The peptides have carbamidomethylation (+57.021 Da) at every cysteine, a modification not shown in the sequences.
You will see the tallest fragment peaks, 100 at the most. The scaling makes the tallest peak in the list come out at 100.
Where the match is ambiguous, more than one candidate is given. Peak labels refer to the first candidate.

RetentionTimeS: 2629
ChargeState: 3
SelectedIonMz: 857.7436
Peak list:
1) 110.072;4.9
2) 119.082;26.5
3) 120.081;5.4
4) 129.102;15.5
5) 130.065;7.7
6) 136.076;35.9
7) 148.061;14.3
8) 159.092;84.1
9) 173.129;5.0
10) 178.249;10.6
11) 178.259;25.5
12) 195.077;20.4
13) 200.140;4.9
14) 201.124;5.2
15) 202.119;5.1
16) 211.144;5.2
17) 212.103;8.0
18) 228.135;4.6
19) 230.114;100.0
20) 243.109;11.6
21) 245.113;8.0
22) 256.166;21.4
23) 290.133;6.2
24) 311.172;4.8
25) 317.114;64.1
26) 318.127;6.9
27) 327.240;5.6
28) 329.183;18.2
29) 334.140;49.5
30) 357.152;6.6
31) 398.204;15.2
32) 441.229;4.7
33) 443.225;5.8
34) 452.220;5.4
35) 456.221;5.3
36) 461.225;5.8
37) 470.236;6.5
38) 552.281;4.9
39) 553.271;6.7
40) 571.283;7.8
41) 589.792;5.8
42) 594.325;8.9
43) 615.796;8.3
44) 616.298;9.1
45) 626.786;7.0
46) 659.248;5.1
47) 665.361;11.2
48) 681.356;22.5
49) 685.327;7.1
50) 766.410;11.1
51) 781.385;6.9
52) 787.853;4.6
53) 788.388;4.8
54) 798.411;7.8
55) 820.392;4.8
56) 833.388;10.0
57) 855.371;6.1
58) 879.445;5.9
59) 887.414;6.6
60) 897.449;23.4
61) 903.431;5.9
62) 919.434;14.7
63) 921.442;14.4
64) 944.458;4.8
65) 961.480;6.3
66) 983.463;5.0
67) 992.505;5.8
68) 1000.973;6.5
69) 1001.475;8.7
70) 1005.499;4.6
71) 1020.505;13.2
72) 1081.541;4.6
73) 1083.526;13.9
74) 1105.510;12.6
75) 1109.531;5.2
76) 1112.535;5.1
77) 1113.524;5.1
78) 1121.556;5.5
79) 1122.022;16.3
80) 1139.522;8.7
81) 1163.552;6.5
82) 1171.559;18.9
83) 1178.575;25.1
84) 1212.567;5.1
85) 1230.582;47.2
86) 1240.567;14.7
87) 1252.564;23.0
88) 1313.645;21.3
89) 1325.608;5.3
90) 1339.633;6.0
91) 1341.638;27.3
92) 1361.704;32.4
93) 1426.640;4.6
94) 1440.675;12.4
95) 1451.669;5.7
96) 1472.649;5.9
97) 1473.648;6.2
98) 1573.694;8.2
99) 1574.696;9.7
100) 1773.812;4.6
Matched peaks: none made
Putative peptide: unidentified
Precursor neutral mass: 2570.209 Da

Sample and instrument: The sample was prepared from Homo sapiens. Conditions of this sample: material: cell lysate affinity pull-down; extract: anti-HA pull-down. Protease for the digest: Glu-C. Instrument: Orbitrap Fusion Lumos; fragmentation: HCD.